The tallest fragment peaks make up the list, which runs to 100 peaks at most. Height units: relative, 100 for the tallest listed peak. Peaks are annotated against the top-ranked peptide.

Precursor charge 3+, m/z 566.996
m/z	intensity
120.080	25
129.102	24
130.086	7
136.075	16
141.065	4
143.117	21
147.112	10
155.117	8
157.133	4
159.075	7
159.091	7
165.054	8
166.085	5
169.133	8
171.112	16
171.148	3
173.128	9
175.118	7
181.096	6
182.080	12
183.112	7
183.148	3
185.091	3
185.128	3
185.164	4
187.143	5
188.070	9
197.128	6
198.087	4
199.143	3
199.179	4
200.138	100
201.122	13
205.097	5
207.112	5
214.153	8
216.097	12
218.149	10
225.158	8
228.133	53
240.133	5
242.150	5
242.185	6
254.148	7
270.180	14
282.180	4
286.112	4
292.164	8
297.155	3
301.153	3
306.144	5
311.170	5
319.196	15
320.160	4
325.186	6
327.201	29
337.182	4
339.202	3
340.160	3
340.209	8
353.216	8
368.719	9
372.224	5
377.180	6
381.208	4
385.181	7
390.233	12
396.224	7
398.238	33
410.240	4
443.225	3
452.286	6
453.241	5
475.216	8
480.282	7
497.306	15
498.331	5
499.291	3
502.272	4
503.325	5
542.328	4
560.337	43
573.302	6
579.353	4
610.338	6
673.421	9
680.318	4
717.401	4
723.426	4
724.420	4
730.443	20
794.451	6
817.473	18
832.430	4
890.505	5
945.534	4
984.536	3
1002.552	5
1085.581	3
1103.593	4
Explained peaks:
mz,ion
147.112,y1 +K
218.149,y2 +A
319.196,y3 +T
390.233,y4 +A
560.337,y6 +GL
673.421,y7 +L
730.443,y8 +G
817.473,y9 +S
945.534,y11 +GA
1002.552,y12 +G
1103.593,y13 +T
228.133,b2 +(+57.02)-GL
327.201,b3 +V
398.238,b4 +A
497.306,b5 +V
129.102,y1-18
130.086,y1-17
201.122,y2-17
372.224,y4-18
542.328,y6-18
984.536,y12-18
1085.581,y13-18
200.138,a2
141.065,internal TG-18
143.117,internal VA-28
157.133,internal LA-28
159.075,internal TG
171.112,internal VA
171.148,internal VV-28
185.128,internal LA
198.087,internal TGG-18
199.143,internal VV
216.097,internal TGG
242.150,internal GLA
270.180,internal VAV
Proposed sequence: (+57.02)-GLVAVVTGGASGLGLATAK (70%)

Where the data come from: The enzyme used for digestion was trypsin. Fragmentation = HCD.